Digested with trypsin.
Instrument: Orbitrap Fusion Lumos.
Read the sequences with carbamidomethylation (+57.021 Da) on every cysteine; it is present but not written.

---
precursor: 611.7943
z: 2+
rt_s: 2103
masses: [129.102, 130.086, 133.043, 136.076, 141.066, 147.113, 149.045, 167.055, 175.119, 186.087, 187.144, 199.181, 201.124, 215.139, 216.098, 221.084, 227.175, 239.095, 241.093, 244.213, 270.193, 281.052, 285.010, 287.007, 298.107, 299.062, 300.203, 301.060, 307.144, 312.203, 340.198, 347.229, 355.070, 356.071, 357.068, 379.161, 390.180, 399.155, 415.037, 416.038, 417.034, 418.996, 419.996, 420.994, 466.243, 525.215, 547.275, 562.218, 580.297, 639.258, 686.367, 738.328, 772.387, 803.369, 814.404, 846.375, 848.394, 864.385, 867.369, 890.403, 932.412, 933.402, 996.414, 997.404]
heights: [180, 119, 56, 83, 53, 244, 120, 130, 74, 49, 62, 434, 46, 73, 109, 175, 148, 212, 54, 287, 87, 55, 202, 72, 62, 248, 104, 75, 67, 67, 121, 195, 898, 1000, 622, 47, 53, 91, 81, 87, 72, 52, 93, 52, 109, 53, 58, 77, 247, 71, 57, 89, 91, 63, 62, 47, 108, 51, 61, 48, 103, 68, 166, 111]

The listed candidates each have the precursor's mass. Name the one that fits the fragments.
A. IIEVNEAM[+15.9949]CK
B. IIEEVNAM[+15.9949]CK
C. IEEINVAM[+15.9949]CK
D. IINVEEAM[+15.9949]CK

B
Tally of matched b and y ions: 6 for A, 8 for B, 4 for C and 5 for D.

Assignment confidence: high, 99%
Peak labels: 129.102: y1-H2O, 130.086: y1-NH3, 133.043: imm(C(cam)), 147.113: y1, 199.181: a2, 227.175: b2, 307.144: y2, 390.180: y3-CH4SO, 525.215: y4, 639.258: y5, 738.328: y6, 803.369: y7-CH4SO, 867.369: y7, 932.412: y8-CH4SO, 996.414: y8